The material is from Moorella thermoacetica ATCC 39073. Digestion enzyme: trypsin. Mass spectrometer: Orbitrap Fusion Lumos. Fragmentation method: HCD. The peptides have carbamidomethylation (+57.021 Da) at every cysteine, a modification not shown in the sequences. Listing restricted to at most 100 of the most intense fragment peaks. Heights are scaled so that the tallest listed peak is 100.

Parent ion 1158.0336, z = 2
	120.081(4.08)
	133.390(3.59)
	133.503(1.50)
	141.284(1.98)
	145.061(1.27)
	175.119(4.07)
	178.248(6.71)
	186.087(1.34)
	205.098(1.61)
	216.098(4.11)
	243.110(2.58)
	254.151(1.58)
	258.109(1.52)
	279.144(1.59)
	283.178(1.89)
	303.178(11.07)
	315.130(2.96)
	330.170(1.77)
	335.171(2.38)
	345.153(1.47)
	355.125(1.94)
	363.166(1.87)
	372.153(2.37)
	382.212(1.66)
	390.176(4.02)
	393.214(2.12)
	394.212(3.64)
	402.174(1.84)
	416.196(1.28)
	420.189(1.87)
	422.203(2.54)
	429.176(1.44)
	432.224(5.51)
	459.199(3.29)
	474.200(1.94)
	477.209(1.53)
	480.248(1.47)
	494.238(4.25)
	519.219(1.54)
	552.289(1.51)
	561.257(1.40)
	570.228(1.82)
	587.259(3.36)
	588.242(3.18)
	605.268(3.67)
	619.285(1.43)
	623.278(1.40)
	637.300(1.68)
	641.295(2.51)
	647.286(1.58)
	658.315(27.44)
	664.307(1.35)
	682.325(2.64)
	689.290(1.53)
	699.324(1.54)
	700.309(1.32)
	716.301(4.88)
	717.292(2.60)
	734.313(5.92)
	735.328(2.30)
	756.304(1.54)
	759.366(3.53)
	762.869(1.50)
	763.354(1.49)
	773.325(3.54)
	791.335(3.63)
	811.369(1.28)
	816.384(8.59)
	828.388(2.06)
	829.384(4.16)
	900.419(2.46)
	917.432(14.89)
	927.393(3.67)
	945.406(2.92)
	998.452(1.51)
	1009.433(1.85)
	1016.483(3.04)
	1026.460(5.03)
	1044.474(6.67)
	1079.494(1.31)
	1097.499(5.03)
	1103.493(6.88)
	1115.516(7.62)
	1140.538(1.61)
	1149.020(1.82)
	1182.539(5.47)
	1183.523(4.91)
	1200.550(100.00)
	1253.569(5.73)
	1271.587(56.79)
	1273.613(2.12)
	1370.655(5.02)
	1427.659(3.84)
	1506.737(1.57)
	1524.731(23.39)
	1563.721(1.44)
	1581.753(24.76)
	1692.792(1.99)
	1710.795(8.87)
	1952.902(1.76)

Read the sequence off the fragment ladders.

Precursor m/z = 1158.0336, charge = 2+, neutral mass = 2314.053 Da.

Stepping through the y ions from the C-terminus, beginning from water plus a proton (19.018):
y1 175.119: +156.101 = R
y2 303.178: +128.059 = Q
y3 432.224: +129.046 = E
y5 658.315: +226.091 = a mass that would fit E + P
y6 759.366: +101.051 = T
y7 816.384: +57.018 = G
y8 917.432: +101.048 = T
y 1103.493: +186.061 = a mass that would fit W, or A + D, or E + G
y 1200.550: +97.057 = P
y 1271.587: +71.037 = A
y 1370.655: +99.068 = V
y 1524.731: +154.076 = a mass that would fit G + P
y 1581.753: +57.022 = G
y 1710.795: +129.042 = E
y 1952.902: +242.107 = a mass that would fit E + L/I, or N + Q
From: last y ion; to: whole peptide (MH+); difference: 362.16 = an open gap

b series, reading in from the N-terminus, initial value a proton (1.007):
b2 145.061: +144.054 = a mass that would fit G + S
b3 216.098: +71.037 = A
b4 363.166: +147.068 = F
b5 420.189: +57.023 = G
b6 477.209: +57.020 = G
b7 605.268: +128.059 = Q
b8 734.313: +129.045 = E
b9 791.335: +57.022 = G
b11 945.406: +154.071 = a mass that would fit G + P
b12 1044.474: +99.068 = V
b13 1115.516: +71.042 = A

Result: [144.054]AFGGQEG[154.071]VAP[186.061]TGT[226.091]EQR, incomplete where a mass is shown.

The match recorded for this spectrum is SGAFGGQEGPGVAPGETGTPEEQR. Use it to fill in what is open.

The gap of 144.054 is SG, calculated 144.053.
The gap of 154.071 is PG, calculated 154.074.
The gap of 186.061 is GE, calculated 186.064.
The gap of 226.091 is PE, calculated 226.095.
Its calculated mass is 2314.046 Da, and the precursor gives 2314.053.

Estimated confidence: 0.99
Fragment annotation: 175.119: y1; 303.178: y2; 432.224: y3; 658.315: y5; 759.366: y6; 816.384: y7; 917.432: y8; 1103.493: y10; 1200.550: y11; 1271.587: y12; 1370.655: y13; 1524.731: y15; 762.869: y15^2+; 1581.753: y16; 1710.795: y17; 1952.902: y20; 145.061: b2; 216.098: b3; 363.166: b4; 420.189: b5; 477.209: b6; 605.268: b7; 734.313: b8; 791.335: b9; 945.406: b11; 1044.474: b12; 1115.516: b13; 641.295: y5-NH3; 1182.539: y11-H2O; 1183.523: y11-NH3; 1253.569: y12-H2O; 1692.792: y17-H2O; 345.153: b4-H2O; 402.174: b5-H2O; 459.199: b6-H2O; 587.259: b7-H2O; 588.242: b7-NH3; 716.301: b8-H2O; 773.325: b9-H2O; 927.393: b11-H2O; 1026.460: b12-H2O; 1097.499: b13-H2O; 335.171: a4; 1016.483: a12; 1149.020: precursor-H2O^2+; 186.087: internal GQ; 205.098: internal FG; 243.110: internal GGQ; 254.151: internal PGV; 258.109: internal QE; 315.130: internal GQE; 372.153: internal GGQE; 390.176: internal FGGQ; 120.081: imm(F)